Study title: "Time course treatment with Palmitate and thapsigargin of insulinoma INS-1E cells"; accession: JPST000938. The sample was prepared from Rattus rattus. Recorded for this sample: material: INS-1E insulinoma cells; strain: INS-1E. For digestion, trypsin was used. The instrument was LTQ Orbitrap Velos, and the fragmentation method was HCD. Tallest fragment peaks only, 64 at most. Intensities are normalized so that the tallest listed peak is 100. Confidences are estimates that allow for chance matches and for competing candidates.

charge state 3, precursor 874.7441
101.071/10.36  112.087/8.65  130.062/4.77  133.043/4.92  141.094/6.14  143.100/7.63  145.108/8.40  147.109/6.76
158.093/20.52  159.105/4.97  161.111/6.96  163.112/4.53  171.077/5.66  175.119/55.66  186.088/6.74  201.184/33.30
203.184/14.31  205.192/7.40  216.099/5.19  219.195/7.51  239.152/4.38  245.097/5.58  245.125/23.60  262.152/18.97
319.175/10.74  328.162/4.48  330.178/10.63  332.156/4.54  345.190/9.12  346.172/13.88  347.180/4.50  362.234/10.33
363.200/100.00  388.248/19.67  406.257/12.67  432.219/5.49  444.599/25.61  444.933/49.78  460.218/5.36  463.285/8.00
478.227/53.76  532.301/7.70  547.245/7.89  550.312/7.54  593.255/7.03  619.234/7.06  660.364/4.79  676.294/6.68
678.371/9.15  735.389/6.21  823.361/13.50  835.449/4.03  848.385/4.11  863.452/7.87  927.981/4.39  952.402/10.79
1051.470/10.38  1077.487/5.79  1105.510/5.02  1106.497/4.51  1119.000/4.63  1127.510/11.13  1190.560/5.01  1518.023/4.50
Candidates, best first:
* (itraq8)-TGSQGQC(cam)TQVRVEFM(ox)DDTSR (99%)
Error: -0.5 ppm
Matched intensity: 58%
Bonds covered: 11 of 19
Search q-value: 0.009
Order not fixed by the main ion series: C7-M15
Fragment ions:
101.071/10.36(Imm-Q)  112.087/8.65(Imm-R-NH3)  130.062/4.77(n/a)  133.043/4.92(Imm-C(cam))  141.094/6.14(n/a)  143.100/7.63(n/a)  145.108/8.40(n/a)  147.109/6.76(n/a)
158.093/20.52(y1-NH3)  159.105/4.97(n/a)  161.111/6.96(n/a)  163.112/4.53(n/a)  171.077/5.66(n/a)  175.119/55.66(y1)  186.088/6.74(internal QG)  201.184/33.30(n/a)
203.184/14.31(n/a)  205.192/7.40(n/a)  216.099/5.19(internal SQ)  219.195/7.51(n/a)  239.152/4.38(n/a)  245.097/5.58(n/a)  245.125/23.60(y2-NH3)  262.152/18.97(y2)
319.175/10.74(n/a)  328.162/4.48(n/a)  330.178/10.63(n/a)  332.156/4.54(n/a)  345.190/9.12(y3-H2O)  346.172/13.88(y3-NH3)  347.180/4.50(y3-NH3 M+1)  362.234/10.33(n/a)
363.200/100.00(y3)  388.248/19.67(n/a)  406.257/12.67(b1)  432.219/5.49(n/a)  444.599/25.61(n/a)  444.933/49.78(n/a)  460.218/5.36(y4-H2O)  463.285/8.00(b2)
478.227/53.76(y4)  532.301/7.70(b3-H2O)  547.245/7.89(n/a)  550.312/7.54(b3)  593.255/7.03(y5)  619.234/7.06(n/a)  660.364/4.79(b4-H2O)  676.294/6.68(y6-CH4SO)
678.371/9.15(b4)  735.389/6.21(b5)  823.361/13.50(y7-CH4SO)  835.449/4.03(a6)  848.385/4.11(n/a)  863.452/7.87(b6)  927.981/4.39(n/a)  952.402/10.79(y8-CH4SO)
1051.470/10.38(y9-CH4SO)  1077.487/5.79(n/a)  1105.510/5.02(n/a)  1106.497/4.51(n/a)  1119.000/4.63(n/a)  1127.510/11.13(n/a)  1190.560/5.01(n/a)  1518.023/4.50(n/a)